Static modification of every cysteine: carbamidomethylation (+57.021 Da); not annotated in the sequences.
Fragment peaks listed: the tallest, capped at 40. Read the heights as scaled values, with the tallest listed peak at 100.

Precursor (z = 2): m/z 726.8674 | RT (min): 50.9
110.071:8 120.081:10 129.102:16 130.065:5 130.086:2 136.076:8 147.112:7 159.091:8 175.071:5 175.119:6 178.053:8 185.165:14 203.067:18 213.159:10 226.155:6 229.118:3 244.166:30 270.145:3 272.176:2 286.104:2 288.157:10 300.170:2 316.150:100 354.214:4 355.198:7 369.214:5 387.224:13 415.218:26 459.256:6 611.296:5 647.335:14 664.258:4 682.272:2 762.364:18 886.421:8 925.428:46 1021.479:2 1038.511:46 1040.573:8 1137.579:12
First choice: SDLVIYDSTSQPK
Estimated confidence: 99%
Mods: none
Molecular formula: C63H101N15O24
Calculated mass: 1451.7144 Da
Error: +4.0 ppm
Intensity explained: 83%
Annotated peaks:
b3: 316.150
y9: 1038.511
y8: 925.428
y2: 244.166
b4: 415.218
y7: 762.364
b2: 203.067
y1-H2O: 129.102
y6: 647.335
LV-CO internal: 185.165
a4: 387.224
y10: 1137.579
a3: 288.157
LV internal: 213.159
Y immonium: 136.076
y3-NH3: 355.198
y1: 147.112
y2-H2O: 226.155
y4: 459.256
a2: 175.071
y3-H2O: 354.214
DL internal: 229.118
y1-NH3: 130.086
y9-NH3: 1021.479

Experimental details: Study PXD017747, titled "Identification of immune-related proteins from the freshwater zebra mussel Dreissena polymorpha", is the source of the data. organism=Dreissena polymorpha. The study looks for immune proteins of the zebra mussel Dreissena polymorpha by exposing pooled hemolymph ex vivo for 4 h to the protozoan Cryptosporidium parvum or to RNA poly I:C (a virus mimic), against unexposed controls. Hemocytes and plasma were analysed separately by label-free shotgun proteomics, with five replicates per condition and compartment. The digestion used trypsin. Measured on Q Exactive HF.